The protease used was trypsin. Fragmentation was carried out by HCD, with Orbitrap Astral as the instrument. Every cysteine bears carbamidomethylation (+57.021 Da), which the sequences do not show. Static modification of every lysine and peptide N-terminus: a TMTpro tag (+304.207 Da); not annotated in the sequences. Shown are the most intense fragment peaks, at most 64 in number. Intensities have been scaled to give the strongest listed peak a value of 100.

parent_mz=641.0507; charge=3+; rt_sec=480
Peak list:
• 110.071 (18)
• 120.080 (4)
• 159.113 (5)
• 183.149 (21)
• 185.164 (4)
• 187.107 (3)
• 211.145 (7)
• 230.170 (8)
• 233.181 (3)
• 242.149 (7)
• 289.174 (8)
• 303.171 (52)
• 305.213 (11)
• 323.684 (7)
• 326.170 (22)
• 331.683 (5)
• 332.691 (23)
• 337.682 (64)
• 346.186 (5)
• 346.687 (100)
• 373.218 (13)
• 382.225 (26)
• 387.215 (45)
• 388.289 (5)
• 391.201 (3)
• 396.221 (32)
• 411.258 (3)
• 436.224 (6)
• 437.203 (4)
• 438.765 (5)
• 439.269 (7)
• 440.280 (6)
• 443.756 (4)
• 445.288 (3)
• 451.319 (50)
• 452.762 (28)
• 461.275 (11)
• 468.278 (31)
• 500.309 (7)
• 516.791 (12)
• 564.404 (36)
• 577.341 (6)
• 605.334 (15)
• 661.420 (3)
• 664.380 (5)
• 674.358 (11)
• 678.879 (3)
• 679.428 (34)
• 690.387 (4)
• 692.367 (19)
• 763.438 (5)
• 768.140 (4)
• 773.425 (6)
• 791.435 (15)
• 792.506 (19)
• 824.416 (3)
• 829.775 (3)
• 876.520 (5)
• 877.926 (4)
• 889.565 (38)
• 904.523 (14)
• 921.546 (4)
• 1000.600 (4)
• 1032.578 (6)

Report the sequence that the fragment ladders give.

Precursor (3+) at m/z 641.0507: neutral mass 1920.130 Da.

Reading the y ions from the C-terminus, with water plus a proton (19.018) as the start:
y1 451.319: +432.301 = K(+304.21)
y2 564.404: +113.085 = L/I
y3 679.428: +115.024 = D
y4 792.506: +113.078 = L/I
y5 889.565: +97.059 = P
Mass difference, last y ion to MH+: 1031.57 = a stretch that the mass alone does not identify

Beginning at a proton (1.007), read the b ions from the N-terminus:
b1 468.278: +467.271 = Y with the terminal +304.21
b2 605.334: +137.056 = H
b3 692.367: +87.033 = S
b4 791.435: +99.068 = V
b5 904.523: +113.088 = L/I
b6 1032.578: +128.055 = Q

For the matched peptide, YHSVLQPLDIK, the calculated mass is 1920.133 Da. Note that the steps do not separate L from I.

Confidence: 99%
Matched peaks:
mz,ion
346.687,b3^2+
337.682,b3-H2O^2+
303.171,b2^2+
451.319,y1
387.215,b4-H2O^2+
889.565,y5
564.404,y2
679.428,y3
396.221,b4^2+
468.278,b1
452.762,b5^2+
326.170,internal PLD
183.149,internal PL-CO
792.506,y4
692.367,b3
110.071,immonium H
605.334,b2
791.435,b4
904.523,b5
516.791,b6^2+
674.358,b3-H2O
305.213,whole tag
242.149,internal LQ
500.309,y6-H2O^2+
211.145,internal PL
773.425,b4-H2O
440.280,a1
1032.578,b6
577.341,a2
763.438,a4
876.520,a5
159.113,internal SV-CO
443.756,b5-H2O^2+
1000.600,y6-NH3
445.288,y5^2+
661.420,y3-H2O
187.107,internal SV